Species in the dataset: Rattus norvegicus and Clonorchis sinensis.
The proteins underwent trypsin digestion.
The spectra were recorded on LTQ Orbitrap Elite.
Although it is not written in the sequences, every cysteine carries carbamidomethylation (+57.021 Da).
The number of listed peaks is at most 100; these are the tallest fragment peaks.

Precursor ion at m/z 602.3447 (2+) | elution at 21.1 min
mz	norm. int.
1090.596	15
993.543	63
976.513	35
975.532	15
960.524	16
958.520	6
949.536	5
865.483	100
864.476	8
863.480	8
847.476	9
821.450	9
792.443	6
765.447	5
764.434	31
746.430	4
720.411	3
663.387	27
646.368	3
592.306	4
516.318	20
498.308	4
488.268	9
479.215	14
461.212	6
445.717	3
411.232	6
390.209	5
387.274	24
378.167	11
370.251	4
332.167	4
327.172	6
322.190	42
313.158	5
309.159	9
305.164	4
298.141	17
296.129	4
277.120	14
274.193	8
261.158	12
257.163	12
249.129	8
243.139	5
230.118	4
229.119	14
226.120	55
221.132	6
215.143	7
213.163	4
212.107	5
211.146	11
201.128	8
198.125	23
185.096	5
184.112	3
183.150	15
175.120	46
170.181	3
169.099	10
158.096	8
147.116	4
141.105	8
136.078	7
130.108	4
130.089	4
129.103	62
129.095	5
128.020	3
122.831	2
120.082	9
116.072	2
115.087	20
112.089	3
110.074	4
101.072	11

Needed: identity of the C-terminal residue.
Arginine, written R.

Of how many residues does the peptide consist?
10 residues.

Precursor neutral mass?
M = (m/z − 1.00728) × 2 = 1202.675 Da.

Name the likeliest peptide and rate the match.
#1 LPQTTFEIVR (0.99)

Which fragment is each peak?
| m/z | ion |
|---|---|
| 101.072 | Imm-Q |
| 112.089 | Imm-R-NH3 |
| 120.082 | Imm-F |
| 158.096 | y1-NH3 |
| 175.120 | y1 |
| 183.150 | a2 |
| 198.125 | PQ-CO internal |
| 211.146 | b2 |
| 213.163 | IV internal |
| 226.120 | PQ internal |
| 257.163 | y2-NH3 |
| 274.193 | y2 |
| 277.120 | FE internal |
| 370.251 | y3-NH3 |
| 378.167 | TFE internal |
| 387.274 | y3 |
| 479.215 | TTFE internal |
| 488.268 | y8-H2O++ |
| 498.308 | y4-H2O |
| 516.318 | y4 |
| 663.387 | y5 |
| 746.430 | y6-H2O |
| 764.434 | y6 |
| 847.476 | y7-H2O |
| 865.483 | y7 |
| 975.532 | y8-H2O |
| 976.513 | y8-NH3 |
| 993.543 | y8 |
| 1090.596 | y9 |

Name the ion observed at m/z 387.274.
It is y3 at m/z 387.274: the last 3 residues (IVR), charge 1+.

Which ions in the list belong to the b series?
b2.

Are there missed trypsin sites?
There are none.

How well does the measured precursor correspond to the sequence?
+7.4 ppm, based on a calculated m/z of 602.3402.